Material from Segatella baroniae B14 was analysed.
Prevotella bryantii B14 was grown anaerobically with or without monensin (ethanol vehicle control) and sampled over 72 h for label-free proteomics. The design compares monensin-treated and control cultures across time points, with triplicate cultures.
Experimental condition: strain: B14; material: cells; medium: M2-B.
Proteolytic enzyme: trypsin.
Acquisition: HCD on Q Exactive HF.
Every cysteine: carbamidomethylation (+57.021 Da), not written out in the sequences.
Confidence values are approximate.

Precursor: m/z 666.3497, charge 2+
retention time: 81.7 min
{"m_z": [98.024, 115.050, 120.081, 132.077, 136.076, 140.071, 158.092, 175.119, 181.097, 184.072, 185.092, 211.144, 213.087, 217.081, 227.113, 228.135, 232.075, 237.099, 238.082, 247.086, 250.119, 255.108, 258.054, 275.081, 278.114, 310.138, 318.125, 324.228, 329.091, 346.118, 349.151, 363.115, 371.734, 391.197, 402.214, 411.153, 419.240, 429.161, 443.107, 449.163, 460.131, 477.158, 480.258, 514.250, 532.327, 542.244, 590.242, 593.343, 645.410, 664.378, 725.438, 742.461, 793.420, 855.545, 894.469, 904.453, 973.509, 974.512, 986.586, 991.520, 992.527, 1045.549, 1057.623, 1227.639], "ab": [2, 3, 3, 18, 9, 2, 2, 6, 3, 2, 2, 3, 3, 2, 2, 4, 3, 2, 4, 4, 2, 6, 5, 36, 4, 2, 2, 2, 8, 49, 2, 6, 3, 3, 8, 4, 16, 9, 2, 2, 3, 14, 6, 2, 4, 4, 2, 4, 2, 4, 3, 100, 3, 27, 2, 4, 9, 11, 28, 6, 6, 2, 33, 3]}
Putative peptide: NCAMLPLLPFR
Match confidence: near certain
Mods: only the fixed ones
Theoretical neutral mass: 1330.6890 Da
Precursor mass error: -3.1 ppm
Share of listed intensity explained: 71%
Backbone bonds with an ion: 8 of 10
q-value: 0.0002
Protein's organism: Segatella baroniae
Precursor neutral mass: 1330.685 Da
Fragment annotation: 120.081 -> imm. F, 158.092 -> y(1)-NH3, 175.119 -> y(1), 211.144 -> int LP, 232.075 -> int CA, 247.086 -> a(2), 258.054 -> b(2)-NH3, 275.081 -> b(2), 318.125 -> a(3), 324.228 -> int LPL, 329.091 -> b(3)-NH3, 346.118 -> b(3), 363.115 -> int CAM, 371.734 -> y(6)(2+), 402.214 -> y(3)-NH3, 419.240 -> y(3), 449.163 -> a(4), 460.131 -> b(4)-NH3, 477.158 -> b(4), 532.327 -> y(4), 590.242 -> b(5), 645.410 -> y(5), 725.438 -> y(6)-NH3, 742.461 -> y(6), 855.545 -> y(7), 986.586 -> y(8), 1057.623 -> y(9)